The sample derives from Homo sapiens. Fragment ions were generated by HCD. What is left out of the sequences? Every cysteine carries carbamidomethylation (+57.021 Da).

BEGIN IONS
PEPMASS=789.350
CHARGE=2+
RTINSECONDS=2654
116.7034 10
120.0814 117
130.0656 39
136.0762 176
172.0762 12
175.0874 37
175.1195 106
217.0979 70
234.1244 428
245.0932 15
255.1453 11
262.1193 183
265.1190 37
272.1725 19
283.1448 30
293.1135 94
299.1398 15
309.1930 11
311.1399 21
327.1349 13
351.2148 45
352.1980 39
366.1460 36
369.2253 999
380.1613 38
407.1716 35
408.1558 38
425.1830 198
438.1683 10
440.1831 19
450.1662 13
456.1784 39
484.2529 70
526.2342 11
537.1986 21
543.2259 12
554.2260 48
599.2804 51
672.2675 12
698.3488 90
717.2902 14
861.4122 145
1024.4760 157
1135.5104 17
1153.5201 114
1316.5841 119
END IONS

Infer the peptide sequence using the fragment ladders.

Precursor neutral mass is 1576.685 Da (m/z 789.350, charge state 2+).

y series, read from the C-terminus, beginning at water plus a proton (19.018):
y1 175.1195: +156.1017 = R
y2 272.1725: +97.0530 = P
y3 369.2253: +97.0528 = P
y4 484.2529: +115.0276 = D
y5 599.2804: +115.0275 = D
y6 698.3488: +99.0684 = V
y7 861.4122: +163.0634 = Y
y8 1024.4760: +163.0638 = Y
y9 1153.5201: +129.0441 = E
y10 1316.5841: +163.0640 = Y
Step from the last y ion to MH+: 261.11 = a gap that may be F + N (this step gives no order)

From the N-terminus, the b series, with one proton (1.007) as its origin:
b2 262.1193: +261.1120 = a gap that may be F + N (this step gives no order)
b3 425.1830: +163.0637 = Y
b4 554.2260: +129.0430 = E
b5 717.2902: +163.0642 = Y

Result: <gap 261.1120>YEYYVDDPPR, incomplete where a mass is shown.

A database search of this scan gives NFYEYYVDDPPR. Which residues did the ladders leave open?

261.1120 = NF (calculated 261.111)
Peptide mass: 1576.683 Da (calculated).

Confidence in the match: very strong
Marked peaks: imm. F 120.08; imm. Y 136.08; y1 175.12; a2 234.12; b2-NH3 245.09; y2-NH3 255.15; b2 262.12; internal YE-CO 265.12; y2 272.17; internal FY-CO 283.14; internal YE 293.11; internal YY-CO 299.14; internal FY 311.14; internal YY 327.13; y3-H2O 351.21; y3-NH3 352.20; y3 369.23; b3-H2O 407.17; b3-NH3 408.16; b3 425.18; internal YEY-H2O 438.17; internal FYE 440.18; internal YEY 456.18; y4 484.25; a4 526.23; b4-NH3 537.20; b4 554.23; y5 599.28; y6 698.35; b5 717.29; y7 861.41; y8 1024.48; y9-H2O 1135.51; y9 1153.52; y10 1316.58